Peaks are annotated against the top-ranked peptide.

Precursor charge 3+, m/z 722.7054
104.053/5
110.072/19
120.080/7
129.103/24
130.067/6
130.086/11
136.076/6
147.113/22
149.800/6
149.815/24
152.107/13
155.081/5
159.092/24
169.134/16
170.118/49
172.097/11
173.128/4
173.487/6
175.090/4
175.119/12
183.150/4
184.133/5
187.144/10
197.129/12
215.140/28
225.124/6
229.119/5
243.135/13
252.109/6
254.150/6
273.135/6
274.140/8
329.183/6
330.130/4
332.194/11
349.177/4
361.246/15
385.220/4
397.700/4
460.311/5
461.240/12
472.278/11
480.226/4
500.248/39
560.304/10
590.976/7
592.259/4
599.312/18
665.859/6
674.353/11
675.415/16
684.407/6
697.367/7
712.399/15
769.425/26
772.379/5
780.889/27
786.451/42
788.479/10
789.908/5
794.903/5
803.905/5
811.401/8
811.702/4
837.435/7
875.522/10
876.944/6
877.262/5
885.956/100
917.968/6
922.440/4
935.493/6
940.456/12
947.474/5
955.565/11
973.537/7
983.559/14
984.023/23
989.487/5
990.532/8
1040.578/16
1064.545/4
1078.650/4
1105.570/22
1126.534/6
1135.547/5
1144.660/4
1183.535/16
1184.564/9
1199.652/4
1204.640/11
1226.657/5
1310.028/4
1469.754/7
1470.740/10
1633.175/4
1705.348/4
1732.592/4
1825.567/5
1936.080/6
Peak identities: 110.072 (immonium H); 120.080 (b2-NH3²⁺); 129.103 (y1-H2O); 130.086 (y1-NH3); 147.113 (y1); 159.092 (immonium W); 329.183 (internal-GK(+86.04)G); 332.194 (y3); 385.220 (b3); 397.700 (y7-NH3²⁺); 461.240 (y4); 480.226 (internal-ENHV); 500.248 (b4); 560.304 (y5); 599.312 (b5); 684.407 (a6); 697.367 (y6); 712.399 (b6); 769.425 (b7); 794.903 (b13-H2O²⁺); 803.905 (b13²⁺); 811.401 (y7); 917.968 (b15²⁺); 922.440 (y8-H2O); 940.456 (y8); 955.565 (a8); 983.559 (b8); 1040.578 (b9); 1126.534 (y9); 1183.535 (y10); 1226.657 (b10); 1469.754 (b12)
Top candidate: RVEDVLGK(+86.04)GWENHVEGQK
ID confidence: probable, 90%
Other candidates: none in contention
Mods: hydroxyisobutyrylation on K8
Mass error: +3.6 ppm
Protein: Cytoplasmic dynein 1 heavy chain 1 (Dync1h1, Q9JHU4)
Position in protein: 662-679
Stretches of unproven order: R1-E3, G16-Q17

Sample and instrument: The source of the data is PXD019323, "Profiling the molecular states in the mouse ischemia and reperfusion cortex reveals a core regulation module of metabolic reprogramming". Sample origin: Mus musculus. Proteolytic enzyme: trypsin. Spectra from Q Exactive Plus, fragmentation method HCD.